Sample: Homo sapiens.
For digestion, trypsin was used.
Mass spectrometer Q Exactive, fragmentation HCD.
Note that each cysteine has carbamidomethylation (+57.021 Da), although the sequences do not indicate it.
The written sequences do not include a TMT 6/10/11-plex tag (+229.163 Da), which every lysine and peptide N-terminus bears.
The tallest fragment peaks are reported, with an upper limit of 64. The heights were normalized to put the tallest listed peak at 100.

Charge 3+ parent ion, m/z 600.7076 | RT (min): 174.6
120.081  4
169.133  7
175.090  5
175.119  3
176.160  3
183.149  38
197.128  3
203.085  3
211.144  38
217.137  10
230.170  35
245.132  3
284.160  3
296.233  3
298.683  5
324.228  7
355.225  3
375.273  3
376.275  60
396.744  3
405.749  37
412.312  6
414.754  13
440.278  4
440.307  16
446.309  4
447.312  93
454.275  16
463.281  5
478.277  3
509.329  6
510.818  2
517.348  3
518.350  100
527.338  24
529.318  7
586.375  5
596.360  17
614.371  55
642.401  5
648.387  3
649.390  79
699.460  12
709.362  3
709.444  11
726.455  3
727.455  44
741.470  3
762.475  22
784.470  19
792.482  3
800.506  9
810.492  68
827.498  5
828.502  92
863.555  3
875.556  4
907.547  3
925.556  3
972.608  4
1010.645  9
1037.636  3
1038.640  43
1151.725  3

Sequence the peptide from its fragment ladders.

The precursor's neutral mass is 1799.101 Da, given m/z 600.7076 and charge 3+.

Here is the y series, read from the C-terminus and starting from water plus a proton (19.018):
y1 376.275: +357.257 = K(+229.16)
y2 447.312: +71.037 = A
y3 518.350: +71.038 = A
y4 649.390: +131.040 = M
y5 762.475: +113.085 = L/I
y6 875.556: +113.081 = L/I
y7 972.608: +97.052 = P
The whole peptide (MH+) lies 827.50 above the last y ion, matching an unread stretch

b series (read from the N-terminus; start 1.007, a proton):
b2 440.307: +439.300 = a gap, perhaps L/I + P, after taking off the terminal +229.16
b3 527.338: +87.031 = S
b4 614.371: +87.033 = S
b5 727.455: +113.084 = L/I
b6 828.502: +101.047 = T
b7 925.556: +97.054 = P
b8 1038.640: +113.084 = L/I
b9 1151.725: +113.085 = L/I

Sequence with mass gaps: <439.300>SSLTPLLMAAK. Mass does not tell L from I, so L stands for either.

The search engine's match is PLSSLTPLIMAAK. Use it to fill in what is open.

[TMT6plex]-PL accounts for the 439.300 gap (calc. 439.300).
Its calculated mass is 1799.100 Da, and the precursor gives 1799.101.

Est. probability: 0.99
Fragment annotation:
- MA-CO internal, 175.090
- PL-CO internal, 183.149
- MA internal, 203.085
- PL internal, 211.144
- IM-CO internal, 217.137
- tag ion, 230.170
- IM internal, 245.132
- PLI internal, 324.228
- y1, 376.275
- a2, 412.312
- b2, 440.307
- y2, 447.312
- y11+++, 454.275
- b3-H2O, 509.329
- y3, 518.350
- b3, 527.338
- a4, 586.375
- b4-H2O, 596.360
- b4, 614.371
- y4, 649.390
- a5, 699.460
- b5-H2O, 709.444
- b5, 727.455
- y5, 762.475
- a6, 800.506
- b6-H2O, 810.492
- b6, 828.502
- y6, 875.556
- b7-H2O, 907.547
- b7, 925.556
- y7, 972.608
- a8, 1010.645
- b8, 1038.640
- b9, 1151.725